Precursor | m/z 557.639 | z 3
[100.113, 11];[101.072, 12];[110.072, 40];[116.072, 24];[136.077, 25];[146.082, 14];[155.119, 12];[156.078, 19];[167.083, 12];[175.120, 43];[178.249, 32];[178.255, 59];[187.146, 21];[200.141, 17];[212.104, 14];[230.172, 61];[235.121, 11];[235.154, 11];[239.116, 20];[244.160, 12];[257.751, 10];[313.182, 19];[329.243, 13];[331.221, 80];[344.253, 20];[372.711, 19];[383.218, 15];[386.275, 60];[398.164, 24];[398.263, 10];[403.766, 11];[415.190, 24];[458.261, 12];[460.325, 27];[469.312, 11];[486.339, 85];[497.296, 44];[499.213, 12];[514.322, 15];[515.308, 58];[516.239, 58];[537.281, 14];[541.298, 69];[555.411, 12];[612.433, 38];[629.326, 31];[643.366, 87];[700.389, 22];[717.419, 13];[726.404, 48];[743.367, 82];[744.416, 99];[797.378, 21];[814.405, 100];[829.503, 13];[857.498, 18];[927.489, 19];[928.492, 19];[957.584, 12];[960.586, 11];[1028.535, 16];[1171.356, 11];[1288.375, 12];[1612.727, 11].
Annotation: 175.120 [y1 +R], 415.190 [y3 +HC], 516.239 [y4 +T], 629.326 [y5 +L], 743.367 [y6 +N], 814.405 [y7 +A], 927.489 [y8 +L], 1028.535 [y9 +T], 331.221 [b1 +[TMT6plex]-T], 515.308 [b3 +PS], 643.366 [b4 +Q], 744.416 [b5 +T], 857.498 [b6 +L], 398.164 [y3-NH3], 499.213 [y4-NH3], 797.378 [y7-NH3], 497.296 [b3-H2O], 726.404 [b5-H2O], 829.503 [a6], 239.116 [internal TH], 101.072 [imm(Q)], 110.072 [imm(H)], 230.172 [cleaved tag], 928.492 [y8 iso1]
Potential peptides:
  [TMT6plex]-TPSQTLANLTHCR (99%)
PTMs: a TMT 6/10/11-plex tag on the N-terminus; Formula: C67[13C]4H120N21[15N]O22S; Matched intensity: 55%; Backbone bonds with an ion: 10 of 12; Source protein: CO dehydrogenase/acetyl-CoA synthase delta subunit, TIM barrel (Dhaf_2796, B8FXA1); Location: 234-246

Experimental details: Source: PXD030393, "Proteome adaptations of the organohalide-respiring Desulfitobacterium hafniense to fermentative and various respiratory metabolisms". The sample under study is from Desulfitobacterium hafniense DCB-2. Sample conditions: strain: DCB-2; material: cells; extract: OFF-Gel peptide fraction; fraction: 10. Protein digestion was performed with trypsin. Run on Orbitrap Fusion Lumos, fragmented with HCD.